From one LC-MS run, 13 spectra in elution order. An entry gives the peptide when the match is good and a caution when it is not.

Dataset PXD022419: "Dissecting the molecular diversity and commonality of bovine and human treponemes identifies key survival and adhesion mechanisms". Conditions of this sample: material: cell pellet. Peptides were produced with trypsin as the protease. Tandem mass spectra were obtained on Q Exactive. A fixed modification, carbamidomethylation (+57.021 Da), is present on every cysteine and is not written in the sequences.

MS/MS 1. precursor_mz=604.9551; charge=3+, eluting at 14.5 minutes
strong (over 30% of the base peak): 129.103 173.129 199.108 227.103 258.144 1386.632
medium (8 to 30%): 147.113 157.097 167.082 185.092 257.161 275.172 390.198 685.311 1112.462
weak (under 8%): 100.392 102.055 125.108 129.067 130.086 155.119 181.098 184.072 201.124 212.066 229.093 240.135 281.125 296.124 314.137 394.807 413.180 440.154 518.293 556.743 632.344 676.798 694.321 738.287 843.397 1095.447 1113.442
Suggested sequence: LSPEPSNNNNNNKDQK
Assignment confidence: 90%
Labelled peaks: 102.055 (imm(E)), 129.103 (y(1)-H2O), 130.086 (y(1)-NH3), 147.113 (y(1)), 157.097 (int. SP-CO), 167.082 (int. SP-H2O), 173.129 (a(2)), 185.092 (int. SP), 199.108 (int. PE-CO), 201.124 (b(2)), 227.103 (int. PE), 229.093 (int. NN), 257.161 (y(2)-H2O), 258.144 (y(2)-NH3), 275.172 (y(2)), 296.124 (int. SPE-H2O), 314.137 (int. SPE), 390.198 (y(3)), 413.180 (int. PSNN), 518.293 (y(4)), 685.311 (y(12)-NH3^2), 843.397 (y(7)-NH3), 1386.632 (y(12))

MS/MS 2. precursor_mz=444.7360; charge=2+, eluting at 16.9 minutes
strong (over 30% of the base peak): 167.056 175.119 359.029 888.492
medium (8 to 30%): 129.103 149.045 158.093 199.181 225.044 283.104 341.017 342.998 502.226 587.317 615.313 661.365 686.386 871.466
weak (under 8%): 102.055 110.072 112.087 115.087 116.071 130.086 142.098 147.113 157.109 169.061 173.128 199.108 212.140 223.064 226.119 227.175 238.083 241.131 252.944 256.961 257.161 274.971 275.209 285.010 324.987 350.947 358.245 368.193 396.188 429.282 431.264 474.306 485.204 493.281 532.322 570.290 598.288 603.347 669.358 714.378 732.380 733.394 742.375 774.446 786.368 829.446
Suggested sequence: (pyro)-QGNLAM(ox)KK
Assignment confidence: 70%
Labelled peaks: 129.103 (y(1)-H2O), 130.086 (y(1)-NH3), 147.113 (y(1)), 169.061 (b(2)), 275.209 (y(2)), 283.104 (b(3)), 358.245 (y(3)-CH4SO), 368.193 (a(4)), 396.188 (b(4)), 429.282 (y(4)-CH4SO), 493.281 (y(4))
Probably co-isolated: REESLVR (2+, m/z 444.75): 175.119 (y(1)), 474.306 (y(4)), 502.226 (b(4)), 603.347 (y(5)), 615.313 (b(5)), 714.378 (b(6))

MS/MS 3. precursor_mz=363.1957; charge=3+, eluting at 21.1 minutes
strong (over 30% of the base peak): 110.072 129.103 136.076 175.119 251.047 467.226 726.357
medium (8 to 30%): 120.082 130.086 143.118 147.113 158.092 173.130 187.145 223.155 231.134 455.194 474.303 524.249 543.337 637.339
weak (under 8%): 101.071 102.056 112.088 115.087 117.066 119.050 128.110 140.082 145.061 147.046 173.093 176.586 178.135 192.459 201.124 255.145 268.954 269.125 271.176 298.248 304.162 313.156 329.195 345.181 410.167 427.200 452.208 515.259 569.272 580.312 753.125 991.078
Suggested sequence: not identified

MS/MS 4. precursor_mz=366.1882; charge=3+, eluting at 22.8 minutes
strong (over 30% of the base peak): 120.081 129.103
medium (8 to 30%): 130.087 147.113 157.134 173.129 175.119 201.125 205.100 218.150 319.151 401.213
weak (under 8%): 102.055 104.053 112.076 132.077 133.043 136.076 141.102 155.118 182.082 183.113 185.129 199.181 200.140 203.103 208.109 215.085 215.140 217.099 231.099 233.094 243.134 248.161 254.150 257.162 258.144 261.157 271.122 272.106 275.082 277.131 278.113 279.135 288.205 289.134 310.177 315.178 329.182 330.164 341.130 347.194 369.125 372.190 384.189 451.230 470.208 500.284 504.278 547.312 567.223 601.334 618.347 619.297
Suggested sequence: KCDSVFAAAK
Assignment confidence: 70%
Labelled peaks: 120.081 (imm(F)), 129.103 (y(1)-H2O), 130.087 (y(1)-NH3), 133.043 (imm(C(cam))), 147.113 (y(1)), 200.140 (y(2)-H2O), 201.125 (y(2)-NH3), 218.150 (y(2)), 254.150 (y(5)^2), 271.122 (b(2)-H2O), 272.106 (b(2)-NH3), 289.134 (b(2))

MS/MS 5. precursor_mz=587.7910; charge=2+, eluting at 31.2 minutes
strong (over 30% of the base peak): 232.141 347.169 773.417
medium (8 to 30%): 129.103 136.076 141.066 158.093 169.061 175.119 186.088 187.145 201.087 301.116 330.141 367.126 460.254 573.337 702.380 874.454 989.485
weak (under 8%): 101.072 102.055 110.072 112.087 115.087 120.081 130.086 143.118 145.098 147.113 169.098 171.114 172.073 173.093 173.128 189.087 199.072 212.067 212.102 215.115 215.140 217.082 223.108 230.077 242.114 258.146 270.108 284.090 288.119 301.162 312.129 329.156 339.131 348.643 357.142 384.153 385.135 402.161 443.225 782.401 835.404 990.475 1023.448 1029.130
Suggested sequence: NADTGNGKGDIL
Assignment confidence: 70%
Labelled peaks: 158.093 (a(2)), 169.061 (b(2)-NH3), 186.088 (b(2)), 270.108 (int. ADT-H2O), 284.090 (b(3)-NH3), 288.119 (int. ADT), 301.116 (b(3)), 330.141 (int. TGNG), 384.153 (b(4)-H2O), 385.135 (b(4)-NH3), 402.161 (b(4)), 773.417 (y(8)), 874.454 (y(9)), 989.485 (y(10))

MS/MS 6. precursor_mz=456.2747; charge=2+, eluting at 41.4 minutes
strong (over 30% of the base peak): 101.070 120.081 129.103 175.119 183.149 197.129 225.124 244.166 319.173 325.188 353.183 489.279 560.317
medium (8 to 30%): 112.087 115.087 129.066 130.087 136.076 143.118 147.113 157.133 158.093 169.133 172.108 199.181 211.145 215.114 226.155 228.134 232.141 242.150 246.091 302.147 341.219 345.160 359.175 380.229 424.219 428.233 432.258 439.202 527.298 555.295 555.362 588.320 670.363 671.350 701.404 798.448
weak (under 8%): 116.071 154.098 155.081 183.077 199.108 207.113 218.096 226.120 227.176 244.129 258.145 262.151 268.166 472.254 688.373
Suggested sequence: none found

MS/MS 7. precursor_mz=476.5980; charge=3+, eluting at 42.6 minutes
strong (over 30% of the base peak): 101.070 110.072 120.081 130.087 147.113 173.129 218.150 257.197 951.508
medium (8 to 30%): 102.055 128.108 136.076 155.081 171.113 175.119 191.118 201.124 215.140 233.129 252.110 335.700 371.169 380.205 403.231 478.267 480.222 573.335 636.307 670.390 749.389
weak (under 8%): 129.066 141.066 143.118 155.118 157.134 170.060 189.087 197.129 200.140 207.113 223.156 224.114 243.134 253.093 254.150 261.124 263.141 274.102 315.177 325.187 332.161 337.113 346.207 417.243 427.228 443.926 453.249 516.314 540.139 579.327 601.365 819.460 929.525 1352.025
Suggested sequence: unassigned

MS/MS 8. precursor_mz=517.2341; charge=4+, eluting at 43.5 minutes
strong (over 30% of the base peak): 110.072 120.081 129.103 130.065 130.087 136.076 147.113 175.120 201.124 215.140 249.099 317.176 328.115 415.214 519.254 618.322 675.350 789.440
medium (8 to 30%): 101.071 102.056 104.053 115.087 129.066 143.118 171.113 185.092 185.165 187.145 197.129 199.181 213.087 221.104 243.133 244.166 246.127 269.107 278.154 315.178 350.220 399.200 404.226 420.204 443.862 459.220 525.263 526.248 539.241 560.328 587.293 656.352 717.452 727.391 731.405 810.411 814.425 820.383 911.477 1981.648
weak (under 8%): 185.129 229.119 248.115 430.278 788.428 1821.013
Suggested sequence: unidentified
Some peaks fit a peptide that may have been co-isolated: KNDFDTVIVDTAGR (3+, m/z 517.60): 175.120 (y(1)), 404.226 (y(4)), 519.254 (y(5)), 618.322 (y(6)), 731.405 (y(7)), 820.383 (b(7))

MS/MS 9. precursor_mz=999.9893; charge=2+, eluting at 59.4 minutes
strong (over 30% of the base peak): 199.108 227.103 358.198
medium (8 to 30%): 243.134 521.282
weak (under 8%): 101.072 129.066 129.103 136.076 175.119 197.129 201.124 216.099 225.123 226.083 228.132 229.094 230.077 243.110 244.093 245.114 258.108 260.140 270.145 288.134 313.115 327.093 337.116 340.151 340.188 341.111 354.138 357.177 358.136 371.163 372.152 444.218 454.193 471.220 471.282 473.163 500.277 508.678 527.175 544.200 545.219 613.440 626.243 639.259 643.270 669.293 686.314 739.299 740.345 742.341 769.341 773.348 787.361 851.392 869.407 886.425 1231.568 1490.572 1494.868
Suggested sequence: LSSQNQEVVADNNEIPEI
Assignment confidence: 90%
Labelled peaks: 101.072 (imm(Q)), 201.124 (b(2)), 243.134 (y(2)-H2O), 270.145 (b(3)-H2O), 340.188 (y(3)-H2O), 357.177 (int. QEV), 358.136 (int. NNE), 358.198 (y(3)), 372.152 (int. NQE), 471.220 (int. NQEV), 471.282 (y(4)), 473.163 (int. DNNE), 787.361 (b(7)), 869.407 (b(8)-NH3), 886.425 (b(8))

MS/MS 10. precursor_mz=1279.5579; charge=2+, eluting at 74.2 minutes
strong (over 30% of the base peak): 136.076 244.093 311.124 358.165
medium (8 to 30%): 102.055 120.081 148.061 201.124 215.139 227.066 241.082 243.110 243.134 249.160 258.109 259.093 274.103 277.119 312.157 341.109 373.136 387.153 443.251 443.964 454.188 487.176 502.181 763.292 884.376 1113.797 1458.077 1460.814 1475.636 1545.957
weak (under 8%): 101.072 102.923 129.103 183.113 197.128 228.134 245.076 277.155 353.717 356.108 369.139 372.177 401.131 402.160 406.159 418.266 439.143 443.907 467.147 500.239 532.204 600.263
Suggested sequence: IEDINQDEFEELSADQEELYE
Assignment confidence: 65%
Labelled peaks: 101.072 (imm(Q)), 102.055 (imm(E)), 120.081 (imm(F)), 136.076 (imm(Y)), 148.061 (y(1)), 215.139 (a(2)), 243.134 (b(2)), 274.103 (int. SAD), 311.124 (y(2)), 358.165 (b(3)), 369.139 (int. QEE-H2O), 372.177 (int. EEL), 373.136 (int. QDE), 387.153 (int. QEE), 402.160 (int. SADQ), 406.159 (int. EFE), 487.176 (int. NQDE), 500.239 (int. QEEL), 502.181 (int. DQEE), 1475.636 (b(12))

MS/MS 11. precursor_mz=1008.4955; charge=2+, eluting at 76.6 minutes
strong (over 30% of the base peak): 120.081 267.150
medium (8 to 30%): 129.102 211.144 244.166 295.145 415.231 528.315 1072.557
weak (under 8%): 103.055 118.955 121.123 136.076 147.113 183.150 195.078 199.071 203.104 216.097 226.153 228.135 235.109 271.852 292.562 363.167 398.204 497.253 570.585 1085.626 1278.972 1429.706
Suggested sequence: not identified

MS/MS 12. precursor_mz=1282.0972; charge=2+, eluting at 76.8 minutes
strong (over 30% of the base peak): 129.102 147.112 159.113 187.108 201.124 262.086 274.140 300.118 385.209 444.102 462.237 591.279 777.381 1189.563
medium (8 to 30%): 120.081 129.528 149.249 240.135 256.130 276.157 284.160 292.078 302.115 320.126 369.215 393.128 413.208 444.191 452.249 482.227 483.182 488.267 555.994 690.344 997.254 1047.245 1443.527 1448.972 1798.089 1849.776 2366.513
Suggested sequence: not identified

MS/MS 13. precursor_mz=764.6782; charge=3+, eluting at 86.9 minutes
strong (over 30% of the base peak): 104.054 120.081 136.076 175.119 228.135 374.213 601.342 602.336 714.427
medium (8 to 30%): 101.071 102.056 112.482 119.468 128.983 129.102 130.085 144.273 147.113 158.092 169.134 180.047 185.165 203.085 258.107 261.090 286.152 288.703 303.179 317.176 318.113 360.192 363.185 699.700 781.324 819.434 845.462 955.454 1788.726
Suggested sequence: QFASDSYMEMADAMLNLAQR
Assignment confidence: 90%
Labelled peaks: 101.071 (a(1)), 102.056 (imm(E)), 104.054 (imm(M)), 120.081 (imm(F)), 136.076 (imm(Y)), 158.092 (y(1)-NH3), 175.119 (y(1)), 203.085 (int. MA), 228.135 (int. LN), 258.107 (int. ADA), 261.090 (int. ME), 286.152 (y(2)-NH3), 303.179 (y(2)), 318.113 (int. MAD), 374.213 (y(3)), 601.342 (y(5)), 714.427 (y(6)), 781.324 (b(7)-H2O), 845.462 (y(7))